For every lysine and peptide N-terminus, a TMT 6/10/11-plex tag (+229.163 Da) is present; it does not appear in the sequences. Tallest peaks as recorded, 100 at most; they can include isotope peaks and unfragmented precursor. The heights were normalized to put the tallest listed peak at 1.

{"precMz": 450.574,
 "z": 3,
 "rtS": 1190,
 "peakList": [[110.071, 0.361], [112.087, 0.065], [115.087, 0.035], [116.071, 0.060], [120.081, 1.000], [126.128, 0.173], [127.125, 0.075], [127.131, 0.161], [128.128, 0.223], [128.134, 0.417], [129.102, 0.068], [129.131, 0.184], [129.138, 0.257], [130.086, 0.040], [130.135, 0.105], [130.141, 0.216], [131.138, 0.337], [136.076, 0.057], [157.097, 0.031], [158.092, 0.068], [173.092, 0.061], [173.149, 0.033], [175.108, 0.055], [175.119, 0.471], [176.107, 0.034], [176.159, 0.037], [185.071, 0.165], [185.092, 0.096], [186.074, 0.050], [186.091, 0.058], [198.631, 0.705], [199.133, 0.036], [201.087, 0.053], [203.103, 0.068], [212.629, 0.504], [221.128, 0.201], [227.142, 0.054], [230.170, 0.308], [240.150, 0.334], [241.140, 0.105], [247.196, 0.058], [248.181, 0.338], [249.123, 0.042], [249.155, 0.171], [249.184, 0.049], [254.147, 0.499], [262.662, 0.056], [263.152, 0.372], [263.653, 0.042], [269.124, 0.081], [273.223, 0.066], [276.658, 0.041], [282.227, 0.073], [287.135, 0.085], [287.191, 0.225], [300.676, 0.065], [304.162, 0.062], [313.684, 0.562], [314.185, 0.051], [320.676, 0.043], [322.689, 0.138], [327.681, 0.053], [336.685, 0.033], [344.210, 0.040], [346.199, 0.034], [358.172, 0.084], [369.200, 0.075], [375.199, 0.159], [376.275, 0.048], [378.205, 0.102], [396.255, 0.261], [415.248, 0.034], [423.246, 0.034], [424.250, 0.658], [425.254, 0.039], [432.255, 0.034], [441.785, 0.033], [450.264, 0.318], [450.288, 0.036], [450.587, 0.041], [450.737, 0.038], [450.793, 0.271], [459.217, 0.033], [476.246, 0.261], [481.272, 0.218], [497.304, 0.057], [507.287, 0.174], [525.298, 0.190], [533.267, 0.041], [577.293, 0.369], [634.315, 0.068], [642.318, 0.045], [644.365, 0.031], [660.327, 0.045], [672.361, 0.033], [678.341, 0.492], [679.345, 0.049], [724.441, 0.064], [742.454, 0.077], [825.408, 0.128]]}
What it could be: {"GHTFTTTAER": "99%"}
Backbone bonds with an ion: 9 of 9
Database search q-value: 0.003
Protein: Actin-2 (ACT2, Q8ILW9)
Measured neutral mass: 1348.700 Da
Peak assignments: y1 (175.119) | y2 (304.162) | y3 (375.199) | y4 (476.246) | y5 (577.293) | y6 (678.341) | y7 (825.408) | b1 (287.191) | b2 (424.250) | b2++ (212.629) | b3 (525.298) | b3++ (263.152) | b4 (672.361) | b4++ (336.685) | y1-NH3 (158.092) | y2-NH3 (287.135) | y3-NH3 (358.172) | y4-NH3 (459.217) | y6-H2O (660.327) | b3-H2O (507.287) | b3-H2O++ (254.147) | b4-H2O++ (327.681) | b5-H2O++ (378.205) | a2 (396.255) | a3 (497.304) | internal TA (173.092) | internal TT-CO (175.108) | internal TT-H2O (185.092) | internal AE (201.087) | internal TT (203.103) | internal TF-CO (221.128) | internal TF (249.123) | imm. H (110.071) | imm. R-NH3 (112.087) | imm. F (120.081) | intact tag (230.170) | tag reporter (126.128) | tag reporter (127.125) | tag reporter (127.131) | tag reporter (128.128) | tag reporter (128.134) | tag reporter (129.131) | tag reporter (129.138) | tag reporter (130.135) | tag reporter (130.141) | tag reporter (131.138) | b3++ M+1 (263.653) | b2 M+1 (425.254) | y6 M+1 (679.345)

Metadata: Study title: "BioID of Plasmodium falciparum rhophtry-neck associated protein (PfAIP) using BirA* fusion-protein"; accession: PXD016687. Taxon: Plasmodium falciparum. The sample: material: schizont-infected erythrocytes; genotype: PfAIP-2xFKBP-GFP with mCherry-FRB-BirA* ligase; extract: streptavidin enrichment of biotinylated proteins; method: TMT labelling, nanoLC-MS/MS Q Exactive Plus, positive DDA; mixed samples: rapalog-treated and untreated. The proteins were cleaved with trypsin.